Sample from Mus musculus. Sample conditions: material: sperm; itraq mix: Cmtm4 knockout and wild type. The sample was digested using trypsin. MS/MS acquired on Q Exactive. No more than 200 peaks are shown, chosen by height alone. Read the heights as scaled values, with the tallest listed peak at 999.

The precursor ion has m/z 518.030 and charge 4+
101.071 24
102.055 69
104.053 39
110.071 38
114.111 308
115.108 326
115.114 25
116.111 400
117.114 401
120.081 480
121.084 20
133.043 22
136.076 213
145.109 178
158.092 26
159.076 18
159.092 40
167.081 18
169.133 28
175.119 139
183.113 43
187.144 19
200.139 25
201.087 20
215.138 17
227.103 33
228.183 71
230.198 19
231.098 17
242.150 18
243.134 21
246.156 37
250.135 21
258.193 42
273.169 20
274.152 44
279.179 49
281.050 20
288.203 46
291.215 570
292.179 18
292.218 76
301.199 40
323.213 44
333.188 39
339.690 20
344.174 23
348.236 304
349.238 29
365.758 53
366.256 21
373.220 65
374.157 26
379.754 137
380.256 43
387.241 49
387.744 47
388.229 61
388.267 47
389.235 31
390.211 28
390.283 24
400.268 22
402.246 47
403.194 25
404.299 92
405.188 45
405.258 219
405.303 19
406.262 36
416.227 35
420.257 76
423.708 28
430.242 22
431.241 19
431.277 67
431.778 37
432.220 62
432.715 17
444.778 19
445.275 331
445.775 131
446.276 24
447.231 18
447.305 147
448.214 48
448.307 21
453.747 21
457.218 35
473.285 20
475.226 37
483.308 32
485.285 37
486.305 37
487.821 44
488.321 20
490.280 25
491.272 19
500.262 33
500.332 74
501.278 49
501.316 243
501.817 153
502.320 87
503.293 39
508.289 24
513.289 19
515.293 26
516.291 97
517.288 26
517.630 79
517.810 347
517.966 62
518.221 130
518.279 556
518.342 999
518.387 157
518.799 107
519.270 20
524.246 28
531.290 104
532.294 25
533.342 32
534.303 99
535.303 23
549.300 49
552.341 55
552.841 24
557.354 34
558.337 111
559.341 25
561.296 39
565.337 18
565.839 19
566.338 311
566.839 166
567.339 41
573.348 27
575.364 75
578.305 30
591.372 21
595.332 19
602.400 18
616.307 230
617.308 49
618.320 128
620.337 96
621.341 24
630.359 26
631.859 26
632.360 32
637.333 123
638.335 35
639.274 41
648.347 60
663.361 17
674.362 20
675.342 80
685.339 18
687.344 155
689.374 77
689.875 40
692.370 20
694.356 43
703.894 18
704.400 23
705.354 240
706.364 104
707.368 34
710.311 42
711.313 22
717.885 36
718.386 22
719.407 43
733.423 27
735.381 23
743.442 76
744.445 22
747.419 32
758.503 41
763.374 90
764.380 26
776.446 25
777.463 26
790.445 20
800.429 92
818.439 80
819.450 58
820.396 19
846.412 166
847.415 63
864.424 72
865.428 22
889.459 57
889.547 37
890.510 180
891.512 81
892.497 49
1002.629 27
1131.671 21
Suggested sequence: (itraq4)-IDK(itraq4)LMIEMDGTENK(itraq4) - 0.99
Mods: an iTRAQ 4-plex tag on the N-terminus, an iTRAQ 4-plex tag on K3 and an iTRAQ 4-plex tag on K14
Theoretical neutral mass: 2068.0910 Da
Cleavages seen: 13 of 13
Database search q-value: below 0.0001
Order taken from the database: none
Assignments: 102.055 = immonium E | 104.053 = immonium M | 114.111 = reporter ion | 115.108 = reporter ion | 115.114 = reporter ion | 116.111 = reporter ion | 117.114 = reporter ion | 145.109 = cleaved tag | 230.198 = a1 | 258.193 = b1 | 291.215 = y1 | 292.218 = y1 13C | 323.213 = b3++ | 373.220 = b2 | 379.754 = b4++ | 380.256 = b4++ 13C | 388.229 = y2-NH3 | 389.235 = y2-NH3 13C | 405.258 = y2 | 406.262 = y2 13C | 445.275 = b5++ | 445.775 = b5++ 13C | 446.276 = b5++ 13C2 | 501.316 = internal-DK(itraq4)L | 502.320 = internal-DK(itraq4)L 13C | 516.291 = y3-H2O | 534.303 = y3 | 535.303 = y3 13C | 566.338 = b7++ | 566.839 = b7++ 13C | 567.339 = b7++ 13C2 | 618.320 = y4-NH3 | 631.859 = b8++ | 632.360 = internal-DK(itraq4)LM | 674.362 = y5-H2O | 675.342 = y5-NH3 | 689.374 = b9++ | 689.875 = b9++ 13C | 692.370 = y5 | 717.885 = b10++ | 718.386 = b10++ 13C | 758.503 = b4 | 889.547 = b5 | 1002.629 = b6 | 1131.671 = b7